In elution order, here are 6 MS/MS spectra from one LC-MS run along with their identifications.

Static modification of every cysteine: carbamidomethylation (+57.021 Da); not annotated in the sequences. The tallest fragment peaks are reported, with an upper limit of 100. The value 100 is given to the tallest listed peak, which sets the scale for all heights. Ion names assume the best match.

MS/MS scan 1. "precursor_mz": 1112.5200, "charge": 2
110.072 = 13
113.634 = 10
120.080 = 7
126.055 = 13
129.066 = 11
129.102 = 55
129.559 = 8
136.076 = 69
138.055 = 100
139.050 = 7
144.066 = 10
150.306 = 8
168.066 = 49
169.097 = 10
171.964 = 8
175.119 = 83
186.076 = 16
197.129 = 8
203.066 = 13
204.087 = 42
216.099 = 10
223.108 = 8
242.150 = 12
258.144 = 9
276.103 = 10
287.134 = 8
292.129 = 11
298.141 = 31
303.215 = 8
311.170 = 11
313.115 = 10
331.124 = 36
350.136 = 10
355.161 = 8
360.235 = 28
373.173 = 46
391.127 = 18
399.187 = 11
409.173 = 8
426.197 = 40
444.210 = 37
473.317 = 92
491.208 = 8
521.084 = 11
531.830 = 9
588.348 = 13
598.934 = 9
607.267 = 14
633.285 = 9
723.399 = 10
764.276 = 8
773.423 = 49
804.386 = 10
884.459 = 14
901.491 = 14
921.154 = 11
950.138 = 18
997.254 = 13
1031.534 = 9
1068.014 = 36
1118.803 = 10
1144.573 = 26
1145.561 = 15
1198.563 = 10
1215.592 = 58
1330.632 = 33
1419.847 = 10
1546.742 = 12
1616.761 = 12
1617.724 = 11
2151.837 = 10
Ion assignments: 473.317 = y4, 175.119 = y1, 136.076 = imm Y, 1215.592 = y11, 773.423 = y7, 373.173 = b4, 426.197 = b5-H2O, 444.210 = b5, 331.124 = int. SQD, 1330.632 = y12, 298.141 = b3-H2O, 360.235 = y3, 1144.573 = y10, 884.459 = y8-NH3, 901.491 = y8, 607.267 = b6, 588.348 = y5, 203.066 = b2, 1616.761 = y15, 242.150 = int. LGA, 129.066 = int. GA, 292.129 = int. GAY, 1198.563 = y11-NH3, 216.099 = int. SQ, 313.115 = int. SQD-H2O, 258.144 = int. SLG, 355.161 = b4-H2O, 303.215 = y2, 287.134 = int. ASQ
Likeliest peptide: DSLGAYASQDANEQGQDLGKR at M+1 [high]

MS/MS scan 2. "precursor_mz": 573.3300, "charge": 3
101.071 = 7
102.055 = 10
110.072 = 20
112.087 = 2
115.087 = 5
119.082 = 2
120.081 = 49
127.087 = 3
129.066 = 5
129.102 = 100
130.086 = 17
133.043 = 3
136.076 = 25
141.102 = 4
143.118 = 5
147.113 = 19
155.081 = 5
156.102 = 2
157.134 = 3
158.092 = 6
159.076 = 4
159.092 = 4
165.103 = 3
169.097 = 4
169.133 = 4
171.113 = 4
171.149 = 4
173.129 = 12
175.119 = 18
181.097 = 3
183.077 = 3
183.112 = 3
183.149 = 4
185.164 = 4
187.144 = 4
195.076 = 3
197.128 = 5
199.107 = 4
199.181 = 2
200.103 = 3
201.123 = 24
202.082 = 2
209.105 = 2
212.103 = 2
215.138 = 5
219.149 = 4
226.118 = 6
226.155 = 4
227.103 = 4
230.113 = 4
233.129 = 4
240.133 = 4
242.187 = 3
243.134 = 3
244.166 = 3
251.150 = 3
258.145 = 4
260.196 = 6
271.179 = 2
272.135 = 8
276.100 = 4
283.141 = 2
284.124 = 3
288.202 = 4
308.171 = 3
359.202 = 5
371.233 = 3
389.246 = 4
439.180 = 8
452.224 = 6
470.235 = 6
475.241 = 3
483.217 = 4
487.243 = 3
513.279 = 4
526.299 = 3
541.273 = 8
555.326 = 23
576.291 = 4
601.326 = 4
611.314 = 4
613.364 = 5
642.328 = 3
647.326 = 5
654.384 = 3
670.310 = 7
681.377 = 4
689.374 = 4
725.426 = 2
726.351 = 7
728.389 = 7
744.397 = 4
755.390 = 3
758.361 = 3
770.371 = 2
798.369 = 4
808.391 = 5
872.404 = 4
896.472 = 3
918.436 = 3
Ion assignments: 129.102 = y1-H2O, 120.081 = imm F, 201.123 = a2, 110.072 = imm H, 147.113 = y1, 130.086 = y1-NH3, 102.055 = imm E, 260.196 = y2, 389.246 = y3, 681.377 = y11²⁺, 654.384 = y5, 526.299 = y4, 371.233 = y3-H2O, 242.187 = y2-H2O, 725.426 = y6
Likeliest peptide: DIKVFFDKAKHEIK [high]
Error: +6.9 ppm

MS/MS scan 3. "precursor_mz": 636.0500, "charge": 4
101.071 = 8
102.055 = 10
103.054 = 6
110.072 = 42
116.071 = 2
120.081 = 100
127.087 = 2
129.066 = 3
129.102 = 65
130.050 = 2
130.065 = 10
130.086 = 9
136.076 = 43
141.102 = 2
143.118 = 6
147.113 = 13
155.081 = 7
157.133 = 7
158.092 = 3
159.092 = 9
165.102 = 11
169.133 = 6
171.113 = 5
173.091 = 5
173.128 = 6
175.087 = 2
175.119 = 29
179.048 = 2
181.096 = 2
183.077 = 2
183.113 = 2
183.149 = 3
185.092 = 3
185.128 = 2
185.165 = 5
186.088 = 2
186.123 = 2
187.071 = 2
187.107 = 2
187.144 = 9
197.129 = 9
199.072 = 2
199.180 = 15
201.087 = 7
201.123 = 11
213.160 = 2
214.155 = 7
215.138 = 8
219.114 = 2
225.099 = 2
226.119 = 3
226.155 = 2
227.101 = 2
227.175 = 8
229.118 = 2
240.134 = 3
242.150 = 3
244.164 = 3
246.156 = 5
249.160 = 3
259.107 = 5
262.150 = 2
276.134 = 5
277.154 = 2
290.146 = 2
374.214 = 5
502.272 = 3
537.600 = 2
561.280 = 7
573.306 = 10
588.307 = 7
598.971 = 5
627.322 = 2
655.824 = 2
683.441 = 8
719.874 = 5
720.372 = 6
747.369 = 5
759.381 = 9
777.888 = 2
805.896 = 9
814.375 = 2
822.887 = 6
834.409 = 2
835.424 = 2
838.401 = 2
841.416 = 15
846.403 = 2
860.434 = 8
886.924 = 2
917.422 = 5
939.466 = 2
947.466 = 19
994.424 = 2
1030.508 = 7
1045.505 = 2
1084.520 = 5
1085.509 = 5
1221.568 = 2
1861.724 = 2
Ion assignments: 120.081 = imm F, 136.076 = imm Y, 110.072 = imm H, 175.119 = y1, 947.466 = y8, 102.055 = imm E, 573.306 = y5, 759.381 = y6, 159.092 = imm W, 860.434 = y7, 101.071 = imm Q, 201.087 = int. EA, 822.887 = y13²⁺, 276.134 = b2, 259.107 = b2-NH3, 1084.520 = y9, 173.091 = int. EA-CO, 374.214 = y3, 158.092 = y1-NH3, 502.272 = y4, 814.375 = y13-NH3²⁺, 183.077 = int. EA-H2O, 1221.568 = y10, 225.099 = int. HS, 886.924 = y14²⁺
Likeliest peptide: FQEAEYKFFEHHSTWAQAQR at M+1 [high]

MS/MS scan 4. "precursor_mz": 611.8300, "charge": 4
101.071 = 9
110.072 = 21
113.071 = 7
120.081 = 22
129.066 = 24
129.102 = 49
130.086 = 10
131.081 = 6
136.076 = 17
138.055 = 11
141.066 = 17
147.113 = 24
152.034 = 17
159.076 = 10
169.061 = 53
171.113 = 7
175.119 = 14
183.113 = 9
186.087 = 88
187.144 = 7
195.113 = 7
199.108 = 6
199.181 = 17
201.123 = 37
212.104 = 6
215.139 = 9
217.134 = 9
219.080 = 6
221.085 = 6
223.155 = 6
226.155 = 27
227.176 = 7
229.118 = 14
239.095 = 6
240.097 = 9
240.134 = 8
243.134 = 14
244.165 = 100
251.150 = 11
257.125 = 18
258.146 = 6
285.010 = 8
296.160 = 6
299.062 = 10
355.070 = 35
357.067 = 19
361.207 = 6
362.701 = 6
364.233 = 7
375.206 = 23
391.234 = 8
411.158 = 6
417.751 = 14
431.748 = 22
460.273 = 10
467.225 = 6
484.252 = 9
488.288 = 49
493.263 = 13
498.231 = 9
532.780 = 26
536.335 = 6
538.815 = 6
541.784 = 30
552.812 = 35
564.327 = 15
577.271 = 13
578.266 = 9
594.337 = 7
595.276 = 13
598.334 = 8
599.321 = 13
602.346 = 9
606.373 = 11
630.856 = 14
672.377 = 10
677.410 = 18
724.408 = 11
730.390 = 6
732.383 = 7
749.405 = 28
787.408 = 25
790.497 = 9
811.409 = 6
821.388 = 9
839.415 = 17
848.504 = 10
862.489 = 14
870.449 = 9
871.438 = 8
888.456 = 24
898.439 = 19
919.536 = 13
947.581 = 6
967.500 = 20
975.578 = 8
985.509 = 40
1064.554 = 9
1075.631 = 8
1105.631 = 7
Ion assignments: 244.165 = y2, 186.087 = b2, 169.061 = b2-NH3, 129.102 = y1-H2O, 488.288 = y4, 985.509 = y9, 201.123 = int. EV-CO, 552.812 = b11²⁺, 541.784 = y10²⁺, 749.405 = b8, 226.155 = y2-H2O, 532.780 = y10-H2O²⁺, 787.408 = y7, 129.066 = int. AG, 888.456 = y8, 147.113 = y1, 375.206 = b8²⁺, 431.748 = b9²⁺, 120.081 = imm F, 110.072 = imm H, 967.500 = y9-H2O, 257.125 = b3, 141.066 = int. GT-H2O, 199.181 = int. II-CO, 243.134 = int. IE, 862.489 = b9, 229.118 = int. EV, 630.856 = b13²⁺, 493.263 = y9²⁺, 599.321 = y5-NH3, 251.150 = int. LH, 130.086 = y1-NH3, 672.377 = b14-H2O²⁺, 159.076 = int. GT, 870.449 = y8-H2O, 602.346 = b12²⁺, 215.139 = int. IE-CO, 101.071 = imm Q, 484.252 = y9-H2O²⁺, 240.097 = b3-NH3, 498.231 = int. PTGNQ, 1064.554 = y10-H2O, 391.234 = y3, 240.134 = int. VGT-H2O, 975.578 = b10, 871.438 = y8-NH3, 171.113 = int. TP-CO, 227.176 = int. II, 364.233 = int. LHI, 195.113 = int. PP, 732.383 = b8-NH3, 594.337 = b7-H2O, 947.581 = a10, 730.390 = y6, 296.160 = int. TPP, 131.081 = int. GT-CO, 199.108 = int. TP, 223.155 = int. LH-CO, 258.146 = int. VGT, 467.225 = int. PPTGN
Likeliest peptide: GQAGGKLHIIEVGTPPTGNQPFPK at M+1 [high]

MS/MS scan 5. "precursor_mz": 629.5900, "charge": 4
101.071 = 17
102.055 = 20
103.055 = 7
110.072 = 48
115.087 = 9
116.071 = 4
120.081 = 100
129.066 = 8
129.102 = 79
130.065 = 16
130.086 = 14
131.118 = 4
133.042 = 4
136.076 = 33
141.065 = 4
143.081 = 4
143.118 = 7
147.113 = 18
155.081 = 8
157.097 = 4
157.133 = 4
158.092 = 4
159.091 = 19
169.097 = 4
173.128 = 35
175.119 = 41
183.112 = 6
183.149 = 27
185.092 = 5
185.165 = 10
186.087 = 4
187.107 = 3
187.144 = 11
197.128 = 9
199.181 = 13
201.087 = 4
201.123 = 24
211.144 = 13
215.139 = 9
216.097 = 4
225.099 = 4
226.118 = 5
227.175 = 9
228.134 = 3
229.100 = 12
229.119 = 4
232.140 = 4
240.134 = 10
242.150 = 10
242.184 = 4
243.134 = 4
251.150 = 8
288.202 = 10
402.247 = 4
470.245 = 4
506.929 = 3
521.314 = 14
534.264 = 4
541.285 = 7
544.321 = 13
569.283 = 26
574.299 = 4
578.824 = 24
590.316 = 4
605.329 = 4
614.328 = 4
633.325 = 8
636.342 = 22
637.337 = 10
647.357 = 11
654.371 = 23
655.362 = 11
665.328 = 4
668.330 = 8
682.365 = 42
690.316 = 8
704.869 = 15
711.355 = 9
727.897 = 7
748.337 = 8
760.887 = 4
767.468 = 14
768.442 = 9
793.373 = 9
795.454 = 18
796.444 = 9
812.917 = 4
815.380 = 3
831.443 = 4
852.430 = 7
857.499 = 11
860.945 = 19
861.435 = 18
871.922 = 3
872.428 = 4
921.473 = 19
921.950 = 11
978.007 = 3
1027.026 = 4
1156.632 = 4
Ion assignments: 110.072 = imm H, 682.365 = b5, 175.119 = y1, 569.283 = b4, 578.824 = y10²⁺, 654.371 = a5, 636.342 = y11²⁺, 102.055 = imm E, 159.091 = imm W, 860.945 = y15²⁺, 795.454 = b6, 101.071 = imm Q, 704.869 = y12²⁺, 521.314 = y9²⁺, 544.321 = y5, 242.150 = int. ALG, 541.285 = a4, 852.430 = y15-NH3²⁺, 1156.632 = y10, 158.092 = y1-NH3, 665.328 = b5-NH3, 574.299 = y15³⁺, 614.328 = b10-NH3²⁺, 470.245 = y12³⁺, 978.007 = b16-NH3²⁺
Likeliest peptide: REPWLLPSQHN[Deamidated]DIIRDALGQR [high]
Error: +8.6 ppm

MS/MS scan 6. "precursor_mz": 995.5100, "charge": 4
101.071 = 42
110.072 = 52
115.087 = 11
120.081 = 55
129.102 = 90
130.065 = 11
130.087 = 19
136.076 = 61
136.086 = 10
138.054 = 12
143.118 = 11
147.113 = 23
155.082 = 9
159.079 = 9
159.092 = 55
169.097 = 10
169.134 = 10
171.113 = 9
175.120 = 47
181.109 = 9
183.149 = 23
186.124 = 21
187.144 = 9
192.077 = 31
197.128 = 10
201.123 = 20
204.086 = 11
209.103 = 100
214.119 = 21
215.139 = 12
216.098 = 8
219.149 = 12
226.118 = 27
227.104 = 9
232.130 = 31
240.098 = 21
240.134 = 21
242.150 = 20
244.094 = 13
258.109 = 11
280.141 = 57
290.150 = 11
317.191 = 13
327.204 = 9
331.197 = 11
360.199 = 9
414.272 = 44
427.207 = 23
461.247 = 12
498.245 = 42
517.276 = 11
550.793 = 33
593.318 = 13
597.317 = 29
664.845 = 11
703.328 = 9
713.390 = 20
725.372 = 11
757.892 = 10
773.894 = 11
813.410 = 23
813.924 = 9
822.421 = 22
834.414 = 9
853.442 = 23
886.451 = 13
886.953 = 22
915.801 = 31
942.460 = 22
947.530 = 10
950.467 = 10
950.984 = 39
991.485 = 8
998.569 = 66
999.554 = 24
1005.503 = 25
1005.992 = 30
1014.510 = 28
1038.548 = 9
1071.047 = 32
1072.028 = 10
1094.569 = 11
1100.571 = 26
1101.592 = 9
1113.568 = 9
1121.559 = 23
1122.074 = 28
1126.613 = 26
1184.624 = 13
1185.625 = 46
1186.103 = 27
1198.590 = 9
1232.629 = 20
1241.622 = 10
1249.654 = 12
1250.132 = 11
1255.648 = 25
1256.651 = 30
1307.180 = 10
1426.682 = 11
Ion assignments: 209.103 = b2, 280.141 = b3, 120.081 = imm F, 110.072 = imm H, 175.120 = y1, 1185.625 = y21²⁺, 498.245 = b5, 101.071 = imm Q, 550.793 = y10²⁺, 1071.047 = y19²⁺, 1005.992 = y18-NH3²⁺, 597.317 = b6, 1014.510 = y18²⁺, 1100.571 = y10, 1005.503 = y18-H2O²⁺, 853.442 = b8, 813.410 = y15-NH3²⁺, 1121.559 = y20²⁺, 427.207 = b4, 886.953 = y16²⁺+i, 240.098 = int. GEA-H2O, 1232.629 = b21²⁺, 1184.624 = y31³⁺, 317.191 = y3, 886.451 = y16²⁺, 1249.654 = y22²⁺, 517.276 = y5, 725.372 = b7, 258.109 = int. GEA, 664.845 = y12²⁺, 290.150 = b6-H2O²⁺, 950.467 = y17²⁺, 757.892 = y14²⁺, 181.109 = a2, 703.328 = y7, 1198.590 = y11-NH3
Likeliest peptide: AHAFAVQQKEQELQQTLQQEQSVLDQLRGEAEAAR at M+1 [high]

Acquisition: Source species: Homo sapiens. Proteome study of primary human endothelial cells and fibroblasts activated with interleukin 1-beta, fractionated into secreted, cytoplasmic and nuclear proteins to define cell type-specific inflammatory signatures. This dataset holds the cytoplasmic fraction of stimulated dermal fibroblasts only. Sample details: material: primary fibroblasts; treatment: interleukin 1-beta; extract: cytoplasmic fraction; method: Q Exactive, data-dependent, label-free. Digestion protease: trypsin. The fragmentation method was HCD.